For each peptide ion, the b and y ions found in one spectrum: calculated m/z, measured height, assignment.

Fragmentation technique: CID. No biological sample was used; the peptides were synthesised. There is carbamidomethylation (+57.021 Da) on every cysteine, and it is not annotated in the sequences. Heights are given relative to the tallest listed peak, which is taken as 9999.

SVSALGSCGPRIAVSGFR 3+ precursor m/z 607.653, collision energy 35
175.119(20)[y1] 187.108(496)[b2] 190.108(4)[y3^2]
274.140(125)[b3] 283.158(65)[y5^2] 322.187(36)[y2]
345.177(242)[b4] 375.219(30)[y7^2] 379.209(203)[y3]
453.269(72)[y8^2] 458.261(825)[b5] 466.241(243)[y4]
501.796(585)[y9^2] 515.282(331)[b6] 530.307(375)[y10^2]
536.764(265)[b11^2] 565.309(533)[y5] 593.306(889)[b12^2]
610.322(36)[y11^2] 628.824(346)[b13^2] 636.346(296)[y6]
653.838(1266)[y12^2] 678.359(332)[b14^2] 682.349(9999)[y13^2]
721.875(280)[b15^2] 738.891(3069)[y14^2] 749.430(128)[y7]
750.385(178)[b16^2] 762.345(1739)[b8] 774.409(1340)[y15^2]
819.367(5331)[b9] 867.459(112)[y17^2] 905.532(23)[y8]
916.419(98)[b10] 1002.584(30)[y9] 1059.606(24)[y10]
1072.520(8)[b11] 1306.668(14)[y12] 1363.690(4)[y13]

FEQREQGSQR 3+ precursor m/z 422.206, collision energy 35
175.119(276)[y1] 277.118(2027)[b2] 281.143(50)[b4^2]
288.148(44)[y5^2] 303.178(145)[y2] 345.664(301)[b5^2]
390.210(332)[y3] 405.177(1179)[b3] 409.693(1315)[b6^2]
430.720(620)[y7^2] 447.231(815)[y4] 494.750(9999)[y8^2]
545.749(239)[b9^2] 559.271(2237)[y9^2] 561.278(116)[b4]
575.290(257)[y5] 690.321(72)[b5] 704.332(91)[y6]
818.379(20)[b6] 875.401(8)[b7]

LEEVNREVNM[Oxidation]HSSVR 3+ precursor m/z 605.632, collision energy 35
175.119(141)[y1] 181.113(11)[y3^2] 243.134(1177)[b2]
274.187(82)[y2] 293.159(242)[y5^2] 361.219(412)[y3]
366.677(283)[y6^2] 371.198(165)[b6^2] 372.177(527)[b3]
423.698(421)[y7^2] 435.719(197)[b7^2] 448.251(1553)[y4]
471.245(503)[b4] 473.232(1029)[y8^2] 485.254(266)[b8^2]
542.275(444)[b9^2] 615.793(209)[b10^2] 615.804(209)[y10^2]
672.826(2196)[y11^2] 684.322(631)[b11^2] 722.360(2445)[y12^2]
727.838(331)[b12^2] 732.346(366)[y6] 741.389(181)[b6]
786.881(9999)[y13^2] 820.888(405)[b14^2] 846.389(498)[y7]
851.402(2563)[y14^2] 870.432(888)[b7] 945.457(76)[y8]
969.500(454)[b8] 1074.500(42)[y9] 1083.543(329)[b9]
1230.578(158)[b10] 1230.601(158)[y10]

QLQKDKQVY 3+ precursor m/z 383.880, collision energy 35
182.081(9999)[y1] 242.150(417)[b2] 249.655(110)[b4^2]
269.155(55)[y4^2] 281.150(508)[y2] 307.169(122)[b5^2]
326.669(276)[y5^2] 370.208(190)[b3] 371.216(189)[b6^2]
390.716(461)[y6^2] 409.208(144)[y3] 435.246(212)[b7^2]
454.745(1211)[y7^2] 484.780(7489)[b8^2] 498.303(62)[b4]
511.287(657)[y8^2] 537.303(532)[y4] 613.330(165)[b5]
652.330(209)[y5] 741.425(55)[b6] 780.425(11)[y6]

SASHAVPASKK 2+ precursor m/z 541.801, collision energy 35
159.076(48)[b2] 246.108(63)[b3] 275.208(438)[y2]
277.140(40)[b6^2] 315.203(309)[y6^2] 361.185(110)[b8^2]
362.240(282)[y3] 383.167(1266)[b4] 404.701(481)[b9^2]
419.251(5248)[y8^2] 433.277(1005)[y4] 454.204(3481)[b5]
462.767(5663)[y9^2] 468.749(957)[b10^2] 498.285(2968)[y10^2]
530.330(9999)[y5] 553.273(5087)[b6] 629.398(3361)[y6]
650.326(1318)[b7] 700.435(4106)[y7] 721.363(886)[b8]
808.395(1393)[b9] 837.494(688)[y8] 924.526(241)[y9]
936.490(2231)[b10] 995.563(17)[y10]

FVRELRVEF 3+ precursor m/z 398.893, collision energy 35
166.086(1031)[y1] 202.126(20)[b3^2] 247.144(158)[b2]
266.648(57)[b4^2] 275.653(2)[y4^2] 295.129(29)[y2]
323.190(78)[b5^2] 332.195(10)[y5^2] 394.197(1)[y3]
401.240(91)[b6^2] 403.245(9)[b3] 450.774(693)[b7^2]
474.767(1650)[y7^2] 515.296(9999)[b8^2] 524.301(766)[y8^2]
532.288(128)[b4] 550.298(118)[y4] 645.372(24)[b5]
663.382(29)[y5] 792.425(4)[y6] 801.473(1)[b6]

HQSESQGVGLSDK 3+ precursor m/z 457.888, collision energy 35
147.113(185)[y1] 175.090(146)[y3^2] 177.082(283)[b3^2]
231.632(62)[y4^2] 241.603(87)[b4^2] 260.142(180)[y5^2]
262.140(428)[y2] 266.125(112)[b2] 285.119(617)[b5^2]
309.676(767)[y6^2] 338.187(1556)[y7^2] 349.149(2309)[b6^2]
349.172(2309)[y3] 353.157(267)[b3] 377.659(2339)[b7^2]
402.217(936)[y8^2] 427.194(9999)[b8^2] 445.733(2461)[y9^2]
455.704(11)[b9^2] 462.256(215)[y4] 482.199(2092)[b4]
510.254(37)[y10^2] 512.246(1451)[b10^2] 519.277(9931)[y5]
553.770(68)[y11^2] 555.762(858)[b11^2] 569.231(1022)[b5]
613.276(84)[b12^2] 617.799(94)[y12^2] 618.346(1007)[y6]
675.367(4663)[y7] 697.290(1099)[b6] 754.311(2092)[b7]
803.426(171)[y8] 853.380(132)[b8] 890.458(10)[y9]
910.401(150)[b9]